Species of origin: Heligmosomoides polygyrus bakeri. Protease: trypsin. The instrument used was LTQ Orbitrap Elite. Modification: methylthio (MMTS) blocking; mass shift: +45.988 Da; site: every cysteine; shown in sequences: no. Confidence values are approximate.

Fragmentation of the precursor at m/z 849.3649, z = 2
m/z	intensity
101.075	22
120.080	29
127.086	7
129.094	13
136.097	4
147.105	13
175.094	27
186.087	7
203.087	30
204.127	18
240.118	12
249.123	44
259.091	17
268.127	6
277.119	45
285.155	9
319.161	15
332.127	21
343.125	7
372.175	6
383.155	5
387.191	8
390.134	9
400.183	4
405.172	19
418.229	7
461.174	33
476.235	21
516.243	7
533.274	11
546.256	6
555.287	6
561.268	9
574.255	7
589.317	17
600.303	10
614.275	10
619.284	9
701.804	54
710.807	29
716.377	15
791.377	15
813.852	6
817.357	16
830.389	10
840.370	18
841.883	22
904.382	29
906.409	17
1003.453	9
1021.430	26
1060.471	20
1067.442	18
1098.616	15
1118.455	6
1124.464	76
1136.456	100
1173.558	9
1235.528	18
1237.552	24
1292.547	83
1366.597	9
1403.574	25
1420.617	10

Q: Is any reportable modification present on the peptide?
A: Yes. The peptide carries the following: oxidation on M10.

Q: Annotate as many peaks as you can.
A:
203.087	b2
319.161	y3
332.127	b3
372.175	int(EEL)
390.134	int(MEE)
418.229	y4
461.174	b4
546.256	a5
555.287	y5
574.255	b5
619.284	y11 2+
813.852	y14 2+
817.357	y7
840.370	parent-H2O 2+
904.382	y8
1003.453	y9-CH4SO
1060.471	y10-CH4SO
1067.442	y9
1124.464	y10
1173.558	y11-CH4SO
1237.552	y11
1366.597	y12

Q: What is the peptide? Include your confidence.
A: AMEELGYSDM(ox)HVDGK
P(correct): 0.99
Alternatives: none